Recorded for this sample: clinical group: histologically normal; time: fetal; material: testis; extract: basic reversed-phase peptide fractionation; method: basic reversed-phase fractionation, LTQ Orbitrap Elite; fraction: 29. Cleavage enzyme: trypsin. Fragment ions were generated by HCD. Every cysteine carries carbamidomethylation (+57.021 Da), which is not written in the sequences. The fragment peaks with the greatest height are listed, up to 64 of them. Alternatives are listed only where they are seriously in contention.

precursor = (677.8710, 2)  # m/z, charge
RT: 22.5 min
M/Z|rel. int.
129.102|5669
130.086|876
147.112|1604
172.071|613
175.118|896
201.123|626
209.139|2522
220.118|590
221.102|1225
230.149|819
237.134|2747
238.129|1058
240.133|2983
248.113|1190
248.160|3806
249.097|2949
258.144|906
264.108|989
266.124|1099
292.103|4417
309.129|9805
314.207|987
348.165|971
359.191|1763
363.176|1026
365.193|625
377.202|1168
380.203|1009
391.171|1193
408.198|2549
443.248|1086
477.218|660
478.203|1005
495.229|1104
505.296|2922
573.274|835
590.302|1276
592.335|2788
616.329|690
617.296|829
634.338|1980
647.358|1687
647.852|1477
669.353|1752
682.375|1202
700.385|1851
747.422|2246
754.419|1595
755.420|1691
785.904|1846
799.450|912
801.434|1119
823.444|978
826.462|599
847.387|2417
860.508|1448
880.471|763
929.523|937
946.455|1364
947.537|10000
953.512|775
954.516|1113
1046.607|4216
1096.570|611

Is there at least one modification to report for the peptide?
Yes, the following: carbamylation on the N-terminus.

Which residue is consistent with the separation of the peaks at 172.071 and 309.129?
The separation is 137.058, consistent with histidine (H) at residue mass 137.059.

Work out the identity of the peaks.
129.102	y1-H2O
130.086	y1-NH3
147.112	y1
172.071	b1
201.123	SI internal
209.139	HV-CO internal
230.149	y2-H2O
237.134	HV internal
240.133	EK-H2O internal
248.160	y2
258.144	EK internal
292.103	b2-NH3
309.129	b2
314.207	SII internal
359.191	y3-H2O
377.202	y3
380.203	a3
391.171	b3-NH3
408.198	b3
443.248	SIIE internal
477.218	b4-H2O
478.203	b4-NH3
495.229	b4
505.296	y4
590.302	b5-H2O
592.335	y10++
616.329	y5-H2O
634.338	y5
669.353	precursor-NH3++
747.422	y6
860.508	y7
929.523	y8-H2O
947.537	y8
1046.607	y9

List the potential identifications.
* [Carbamyl]-QHVSIIEKETK, 0.99
Likely co-fragmented peptide: GRVLVNDAQKVTEGQQER (3+), giving y1 175.118, y5 617.296, b7 754.419, y7 847.387, y8 946.455, b9 953.512